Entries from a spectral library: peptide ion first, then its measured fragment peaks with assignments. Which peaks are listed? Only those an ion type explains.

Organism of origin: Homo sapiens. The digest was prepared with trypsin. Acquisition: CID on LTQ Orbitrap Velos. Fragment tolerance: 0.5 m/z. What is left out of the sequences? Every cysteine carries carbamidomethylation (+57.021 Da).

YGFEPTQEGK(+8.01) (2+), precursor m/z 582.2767
221.17 46 b(2)
323.20 93 y(3)-H2O
368.27 103 b(3)
369.29 26 b(3) iso1
469.27 133 y(4)
479.24 29 b(4)-H2O
497.16 151 b(4)
498.13 32 b(4) iso1
667.32 999 y(6)
668.33 320 y(6) iso1
796.38 235 y(7)
797.36 94 y(7) iso1
943.37 83 y(8)
944.38 35 y(8) iso1
952.47 28 b(8)
1000.49 100 y(9)
1001.48 53 y(9) iso1
Probability: 99%